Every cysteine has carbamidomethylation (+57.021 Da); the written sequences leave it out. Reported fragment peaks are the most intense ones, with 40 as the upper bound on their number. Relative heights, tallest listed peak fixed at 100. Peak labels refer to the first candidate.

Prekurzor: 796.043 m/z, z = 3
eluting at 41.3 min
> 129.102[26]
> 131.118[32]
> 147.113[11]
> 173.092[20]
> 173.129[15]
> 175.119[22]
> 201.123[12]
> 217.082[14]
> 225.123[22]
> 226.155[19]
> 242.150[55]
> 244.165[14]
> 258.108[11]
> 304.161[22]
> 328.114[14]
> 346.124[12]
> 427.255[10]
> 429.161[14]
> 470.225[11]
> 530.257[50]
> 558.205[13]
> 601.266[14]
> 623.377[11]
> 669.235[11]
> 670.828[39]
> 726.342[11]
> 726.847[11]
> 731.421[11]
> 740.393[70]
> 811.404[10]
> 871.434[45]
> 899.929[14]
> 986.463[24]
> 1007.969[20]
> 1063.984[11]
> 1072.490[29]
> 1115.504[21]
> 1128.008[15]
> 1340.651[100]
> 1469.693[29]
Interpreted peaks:
173.129: int(TV-CO)
175.119: y_1
201.123: int(TV)
217.082: int(ES)
225.123: b_2-NH3
226.155: int(PK)
242.150: b_2
258.108: int(QE)
304.161: y_2
328.114: int(ESE-H2O)
346.124: int(ESE)
470.225: int(PKED)
530.257: y_4
601.266: int(PKEDM)
670.828: y_11 2+
726.342: y_12-H2O 2+
726.847: y_12-H2O 2+ iso1
740.393: y_6
871.434: y_7
899.929: y_15 2+
986.463: y_8
1007.969: y_17 2+
1063.984: y_18-NH3 2+
1072.490: y_18 2+
1115.504: y_9
1128.008: y_19-NH3 2+
1340.651: y_11
1469.693: y_12
Rank 1: IQESEETVEPKEDMPLPEER isolated at M+1
Probability correct: 0.90
Not ruled out: none found
Mods: none
Chemical formula: C100H161N25O40S
Theoretical neutral mass: 2384.1053 Da
Intensity explained: 80%
Bonds covered: 12 of 19
Source protein: Histone acetyltransferase KAT6A (KAT6A, Q92794)
Location: 1204-1223
Taxon: Homo sapiens

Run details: The sample derives from Homo sapiens. The sample: clinical group: histologically normal; time: adult; material: CD4+ T cells; extract: basic reversed-phase peptide fractionation; method: basic reversed-phase fractionation, LTQ Orbitrap Elite; fraction: 05. Proteins were subjected to digestion with trypsin. Fragmentation was done with HCD.